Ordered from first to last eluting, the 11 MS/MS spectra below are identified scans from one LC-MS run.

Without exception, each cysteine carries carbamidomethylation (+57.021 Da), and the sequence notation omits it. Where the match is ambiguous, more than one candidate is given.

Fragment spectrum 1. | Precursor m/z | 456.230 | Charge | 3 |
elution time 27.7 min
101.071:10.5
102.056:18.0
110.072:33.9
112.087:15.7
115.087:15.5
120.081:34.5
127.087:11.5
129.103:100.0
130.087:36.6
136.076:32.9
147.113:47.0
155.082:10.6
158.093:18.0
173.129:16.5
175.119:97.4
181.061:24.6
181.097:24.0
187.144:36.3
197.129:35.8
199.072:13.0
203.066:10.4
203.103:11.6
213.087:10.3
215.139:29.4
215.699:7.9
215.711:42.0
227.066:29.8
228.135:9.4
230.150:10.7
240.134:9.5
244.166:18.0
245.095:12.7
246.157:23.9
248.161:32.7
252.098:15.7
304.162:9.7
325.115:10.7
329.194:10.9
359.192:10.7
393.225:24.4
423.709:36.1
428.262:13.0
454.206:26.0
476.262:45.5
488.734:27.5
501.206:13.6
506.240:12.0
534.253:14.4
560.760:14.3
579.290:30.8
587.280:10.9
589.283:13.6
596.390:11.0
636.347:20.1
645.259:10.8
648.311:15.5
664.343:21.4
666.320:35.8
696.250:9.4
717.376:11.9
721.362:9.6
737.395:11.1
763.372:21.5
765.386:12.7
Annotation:
175.119	y1
717.376	y5
359.192	y5²⁺
423.709	y6²⁺
230.150	b2
158.093	y1-NH3
560.760	y8-NH3²⁺
101.071	imm. Q
102.056	imm. E
110.072	imm. H
112.087	imm. R-NH3
136.076	imm. Y
Peptide: KTQYEEHIYR [90%]

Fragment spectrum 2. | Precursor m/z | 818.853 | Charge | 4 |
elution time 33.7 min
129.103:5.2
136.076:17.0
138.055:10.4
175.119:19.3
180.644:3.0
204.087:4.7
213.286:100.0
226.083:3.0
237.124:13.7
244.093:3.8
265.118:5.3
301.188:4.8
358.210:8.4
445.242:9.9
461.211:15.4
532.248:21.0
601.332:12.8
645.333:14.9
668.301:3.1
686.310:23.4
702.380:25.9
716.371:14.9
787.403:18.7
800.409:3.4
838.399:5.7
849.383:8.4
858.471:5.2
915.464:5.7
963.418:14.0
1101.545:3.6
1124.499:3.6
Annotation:
175.119	y1
461.211	y4
532.248	y5
645.333	y6
716.371	y7
787.403	y8
915.464	y9
838.399	y16²⁺
686.310	b6
849.383	b7
963.418	b8
668.301	b6-H2O
226.083	internal EN-H2O
244.093	internal EN
136.076	imm. Y
Peptide: LRGEDDYNM[Oxidation]DENEAESETDKQAALAGNDR [90%]

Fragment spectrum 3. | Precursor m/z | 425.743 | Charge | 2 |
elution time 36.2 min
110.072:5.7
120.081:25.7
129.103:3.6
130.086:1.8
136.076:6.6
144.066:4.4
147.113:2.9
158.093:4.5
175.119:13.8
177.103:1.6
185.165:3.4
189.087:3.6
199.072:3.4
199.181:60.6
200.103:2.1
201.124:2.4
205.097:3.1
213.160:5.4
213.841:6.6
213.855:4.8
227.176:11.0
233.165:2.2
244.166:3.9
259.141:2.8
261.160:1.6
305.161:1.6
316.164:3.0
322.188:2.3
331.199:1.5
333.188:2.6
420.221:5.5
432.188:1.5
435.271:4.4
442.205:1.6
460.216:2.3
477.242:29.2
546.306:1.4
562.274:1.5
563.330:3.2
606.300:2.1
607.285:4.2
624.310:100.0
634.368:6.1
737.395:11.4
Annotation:
175.119	y1
333.188	y3
420.221	y4
477.242	y5
624.310	y6
737.395	y7
227.176	b2
158.093	y1-NH3
259.141	y2-NH3
316.164	y3-NH3
460.216	y5-NH3
606.300	y6-H2O
607.285	y6-NH3
199.181	a2
177.103	internal FG-CO
205.097	internal FG
233.165	internal IF-CO
261.160	internal IF
120.081	imm. F
Peptide: IIFGSGTR [99%]

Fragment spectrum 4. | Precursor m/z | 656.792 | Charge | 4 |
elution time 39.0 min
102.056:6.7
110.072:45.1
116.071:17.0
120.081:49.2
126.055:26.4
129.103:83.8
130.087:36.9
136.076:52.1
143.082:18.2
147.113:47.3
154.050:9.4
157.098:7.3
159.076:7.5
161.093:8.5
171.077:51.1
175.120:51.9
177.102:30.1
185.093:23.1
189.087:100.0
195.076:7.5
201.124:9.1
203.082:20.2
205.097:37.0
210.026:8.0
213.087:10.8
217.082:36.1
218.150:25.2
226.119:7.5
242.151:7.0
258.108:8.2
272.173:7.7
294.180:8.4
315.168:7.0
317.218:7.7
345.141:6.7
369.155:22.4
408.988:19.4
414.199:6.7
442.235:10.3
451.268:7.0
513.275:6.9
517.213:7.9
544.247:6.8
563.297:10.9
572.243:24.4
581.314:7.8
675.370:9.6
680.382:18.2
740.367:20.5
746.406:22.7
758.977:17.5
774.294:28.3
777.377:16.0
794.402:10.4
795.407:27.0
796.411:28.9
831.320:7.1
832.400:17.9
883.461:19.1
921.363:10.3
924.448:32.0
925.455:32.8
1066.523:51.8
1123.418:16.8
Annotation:
147.113	y1
218.150	y2
317.218	y3
675.370	y6
746.406	y7
883.461	y8
442.235	y8²⁺
513.275	y10²⁺
832.400	y15²⁺
217.082	b2
129.103	y1-H2O
130.087	y1-NH3
201.124	y2-NH3
189.087	a2
258.108	internal DAA
102.056	imm. E
110.072	imm. H
136.076	imm. Y
Peptide: SEM[Oxidation]EM[Oxidation]AHLYSLCDAAHAQTEVAK [90%]

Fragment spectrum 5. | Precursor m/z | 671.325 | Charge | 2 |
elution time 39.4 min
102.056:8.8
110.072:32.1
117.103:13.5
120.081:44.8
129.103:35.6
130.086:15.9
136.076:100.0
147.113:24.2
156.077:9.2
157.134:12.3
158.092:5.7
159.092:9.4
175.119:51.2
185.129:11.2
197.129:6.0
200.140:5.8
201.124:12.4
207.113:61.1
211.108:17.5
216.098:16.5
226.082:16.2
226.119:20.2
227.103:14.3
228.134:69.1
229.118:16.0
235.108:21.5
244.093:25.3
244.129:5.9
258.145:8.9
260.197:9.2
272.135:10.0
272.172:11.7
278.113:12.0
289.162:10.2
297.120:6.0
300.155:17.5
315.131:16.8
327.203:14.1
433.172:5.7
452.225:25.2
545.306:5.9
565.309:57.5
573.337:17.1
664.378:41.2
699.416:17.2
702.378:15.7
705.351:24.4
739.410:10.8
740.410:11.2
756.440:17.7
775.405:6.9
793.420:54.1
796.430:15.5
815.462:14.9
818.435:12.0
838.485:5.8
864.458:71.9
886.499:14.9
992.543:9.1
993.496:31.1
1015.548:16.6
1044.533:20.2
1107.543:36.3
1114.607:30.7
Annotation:
175.119	y1
289.162	y2
452.225	y3
565.309	y4
664.378	y5
793.420	y6
864.458	y7
993.496	y8
1107.543	y9
235.108	b2
158.092	y1-NH3
272.135	y2-NH3
775.405	y6-H2O
207.113	a2
201.124	internal EV-CO
211.108	internal EV-H2O
216.098	internal NE-CO
226.082	internal NE-H2O
229.118	internal EV
244.093	internal NE
278.113	internal YN
297.120	internal NEA-H2O
300.155	internal AEV
315.131	internal NEA
102.056	imm. E
136.076	imm. Y
Peptide: AYNEAEVLYNR [99%]

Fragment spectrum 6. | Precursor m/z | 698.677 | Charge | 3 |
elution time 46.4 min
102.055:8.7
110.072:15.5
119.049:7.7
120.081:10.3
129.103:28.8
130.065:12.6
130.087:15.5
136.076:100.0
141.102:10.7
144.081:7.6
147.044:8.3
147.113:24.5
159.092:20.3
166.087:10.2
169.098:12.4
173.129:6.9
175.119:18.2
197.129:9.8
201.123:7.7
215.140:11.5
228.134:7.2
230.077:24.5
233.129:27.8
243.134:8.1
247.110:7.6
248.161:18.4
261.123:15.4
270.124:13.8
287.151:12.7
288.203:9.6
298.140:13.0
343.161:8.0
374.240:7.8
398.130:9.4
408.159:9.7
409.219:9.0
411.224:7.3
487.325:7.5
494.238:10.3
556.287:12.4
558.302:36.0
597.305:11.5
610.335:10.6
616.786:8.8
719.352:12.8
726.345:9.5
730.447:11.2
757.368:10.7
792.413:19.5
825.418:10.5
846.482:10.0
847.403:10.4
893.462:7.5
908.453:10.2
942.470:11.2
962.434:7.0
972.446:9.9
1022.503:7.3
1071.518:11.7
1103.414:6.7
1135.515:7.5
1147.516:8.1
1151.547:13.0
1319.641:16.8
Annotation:
147.113	y1
558.302	y4
792.413	y6
893.462	y7
1022.503	y8
1151.547	y9
1319.641	y11
129.103	y1-H2O
130.087	y1-NH3
610.335	b5-H2O
757.368	b6-H2O
287.151	a2
298.140	internal PAE
102.055	imm. E
110.072	imm. H
159.092	imm. W
Peptide: QWLTVM[Oxidation]PAEETPHPWQK [90%]

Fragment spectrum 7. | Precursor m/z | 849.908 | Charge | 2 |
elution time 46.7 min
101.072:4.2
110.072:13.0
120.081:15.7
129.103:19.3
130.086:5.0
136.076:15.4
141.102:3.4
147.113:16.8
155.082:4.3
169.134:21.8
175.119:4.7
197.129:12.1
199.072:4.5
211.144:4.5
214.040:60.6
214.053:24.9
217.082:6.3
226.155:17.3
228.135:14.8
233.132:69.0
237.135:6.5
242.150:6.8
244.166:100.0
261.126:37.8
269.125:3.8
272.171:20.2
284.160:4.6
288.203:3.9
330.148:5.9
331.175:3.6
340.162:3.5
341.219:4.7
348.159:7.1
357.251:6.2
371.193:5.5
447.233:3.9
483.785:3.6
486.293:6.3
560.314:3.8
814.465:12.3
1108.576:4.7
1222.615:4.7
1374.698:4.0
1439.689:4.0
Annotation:
147.113	y1
244.166	y2
357.251	y3
486.293	y4
814.465	y7
1108.576	y9
1222.615	y10
261.126	b2
348.159	b3
129.103	y1-H2O
130.086	y1-NH3
226.155	y2-H2O
1374.698	y12-CH4SO
197.129	b2-CH4SO
284.160	b3-CH4SO
330.148	b3-H2O
233.132	a2
199.072	internal SE-H2O
211.144	internal IP
217.082	internal SE
242.150	internal LQ
371.193	internal LQE
101.072	imm. Q
120.081	imm. F
Peptide: M[Oxidation]LSENFM[Oxidation]SLQEIPK [99%]

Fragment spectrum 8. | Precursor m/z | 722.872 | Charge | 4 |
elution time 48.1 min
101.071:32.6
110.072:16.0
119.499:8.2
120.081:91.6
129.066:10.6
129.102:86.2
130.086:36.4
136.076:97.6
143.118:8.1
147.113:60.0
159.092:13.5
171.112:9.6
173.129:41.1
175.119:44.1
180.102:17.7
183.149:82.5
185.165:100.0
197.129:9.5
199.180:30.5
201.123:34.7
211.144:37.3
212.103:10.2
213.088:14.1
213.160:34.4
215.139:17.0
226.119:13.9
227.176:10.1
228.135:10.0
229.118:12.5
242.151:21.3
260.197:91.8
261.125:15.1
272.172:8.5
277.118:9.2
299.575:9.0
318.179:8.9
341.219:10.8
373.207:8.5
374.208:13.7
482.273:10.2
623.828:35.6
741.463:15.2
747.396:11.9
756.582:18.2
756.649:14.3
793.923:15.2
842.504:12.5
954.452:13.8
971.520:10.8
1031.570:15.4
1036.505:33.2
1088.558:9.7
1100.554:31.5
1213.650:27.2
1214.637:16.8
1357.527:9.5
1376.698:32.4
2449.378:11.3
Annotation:
147.113	y1
260.197	y2
741.463	y6
971.520	y8
1100.554	y9
1213.650	y10
1376.698	y11
793.923	y13²⁺
213.160	b2
341.219	b3
129.102	y1-H2O
130.086	y1-NH3
185.165	a2
374.208	internal PLY
482.273	internal DIRP
101.071	imm. Q
136.076	imm. Y
Peptide: VLQNGGDKLETM[Oxidation]PLYLEDDIRPDIK [90%]

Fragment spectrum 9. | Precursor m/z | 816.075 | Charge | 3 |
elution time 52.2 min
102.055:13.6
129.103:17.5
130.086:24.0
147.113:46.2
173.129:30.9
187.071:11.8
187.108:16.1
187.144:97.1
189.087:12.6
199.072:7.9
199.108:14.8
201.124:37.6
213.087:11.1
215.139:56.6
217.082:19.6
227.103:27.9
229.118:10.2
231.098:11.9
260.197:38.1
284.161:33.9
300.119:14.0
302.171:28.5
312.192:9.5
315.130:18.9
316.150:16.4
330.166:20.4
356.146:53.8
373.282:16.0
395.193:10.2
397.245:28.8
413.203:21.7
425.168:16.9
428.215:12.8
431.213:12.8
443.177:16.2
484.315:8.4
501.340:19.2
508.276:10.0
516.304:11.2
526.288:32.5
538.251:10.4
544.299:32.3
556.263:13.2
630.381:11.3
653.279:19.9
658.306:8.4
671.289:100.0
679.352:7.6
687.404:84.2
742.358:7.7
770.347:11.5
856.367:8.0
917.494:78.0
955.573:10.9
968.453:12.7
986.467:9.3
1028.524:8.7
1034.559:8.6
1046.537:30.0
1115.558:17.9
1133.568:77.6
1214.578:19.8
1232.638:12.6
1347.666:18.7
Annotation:
147.113	y1
260.197	y2
373.282	y3
187.144	y3²⁺
501.340	y4
630.381	y5
687.404	y6
917.494	y8
1046.537	y9
1133.568	y10
1232.638	y11
1347.666	y12
215.139	b2
302.171	b3
544.299	b5
986.467	b9
1214.578	b11
129.103	y1-H2O
130.086	y1-NH3
484.315	y4-NH3
1028.524	y9-H2O
1115.558	y10-H2O
284.161	b3-H2O
397.245	b4-H2O
526.288	b5-H2O
968.453	b9-H2O
516.304	a5
173.129	internal LS-CO
187.071	internal EG
187.108	internal VS
189.087	internal ES-CO
199.072	internal ES-H2O
199.108	internal EP-CO
201.124	internal LS
213.087	internal ET-H2O
217.082	internal ES
227.103	internal EP
229.118	internal LD
231.098	internal ET
315.130	internal GEQ
316.150	internal SLD
330.166	internal SLE
356.146	internal EPE
428.215	internal GEQI
443.177	internal PEES
556.263	internal PEESL
671.289	internal PEESLD
102.055	imm. E
Peptide: TLSLEPEESLDVSETEGEQILK [99%]

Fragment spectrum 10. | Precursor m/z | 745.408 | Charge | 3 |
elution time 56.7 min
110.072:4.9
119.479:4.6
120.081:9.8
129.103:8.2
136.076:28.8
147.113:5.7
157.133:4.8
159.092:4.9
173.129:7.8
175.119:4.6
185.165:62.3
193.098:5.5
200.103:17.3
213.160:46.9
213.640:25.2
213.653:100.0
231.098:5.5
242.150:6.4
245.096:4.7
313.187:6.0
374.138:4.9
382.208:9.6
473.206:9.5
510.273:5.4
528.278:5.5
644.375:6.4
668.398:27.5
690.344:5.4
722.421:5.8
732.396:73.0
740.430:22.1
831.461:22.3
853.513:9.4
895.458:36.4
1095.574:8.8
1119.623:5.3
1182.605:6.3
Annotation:
147.113	y1
732.396	y6
895.458	y7
1095.574	y9
1182.605	y10
213.160	b2
740.430	b9
853.513	b10
129.103	y1-H2O
668.398	y6-CH4SO
831.461	y7-CH4SO
722.421	b9-H2O
185.165	a2
200.103	internal AQ
242.150	internal LAG
245.096	internal PM[Oxidation]
313.187	internal IAQ
374.138	internal PM[Oxidation]E
473.206	internal PM[Oxidation]EV
136.076	imm. Y
Peptide: LVAGSLAGAIAQSSIYPM[Oxidation]EVLK [90%]

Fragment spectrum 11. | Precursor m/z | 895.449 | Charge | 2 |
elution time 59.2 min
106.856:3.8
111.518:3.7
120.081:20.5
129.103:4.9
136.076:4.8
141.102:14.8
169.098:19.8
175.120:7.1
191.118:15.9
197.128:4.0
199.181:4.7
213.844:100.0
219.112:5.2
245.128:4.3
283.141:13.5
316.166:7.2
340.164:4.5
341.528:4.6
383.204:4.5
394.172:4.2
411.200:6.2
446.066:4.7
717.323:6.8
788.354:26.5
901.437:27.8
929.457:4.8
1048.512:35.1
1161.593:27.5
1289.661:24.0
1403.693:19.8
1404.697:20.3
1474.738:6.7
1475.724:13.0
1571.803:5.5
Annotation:
175.120	y1
717.323	y5
788.354	y6
901.437	y7
1048.512	y8
1161.593	y9
1289.661	y11
1403.693	y12
1474.738	y13
1571.803	y14
219.112	b2
316.166	b3
245.128	y2-NH3
191.118	a2
141.102	internal PA-CO
169.098	internal PA
283.141	internal PAN
340.164	internal PANG
411.200	internal PANGA
120.081	imm. F
136.076	imm. Y
1404.697	y12 13C
Peptide: AFPANGALFLAYEYSR [99%]

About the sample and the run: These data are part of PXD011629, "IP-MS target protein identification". The sample: material: SDS-PAGE gel band of immunoprecipitate; treatment: immunoprecipitation with monoclonal antibody; extract: antibody pull-down, in-gel digest. The digesting enzyme was trypsin. Fragmentation technique: HCD.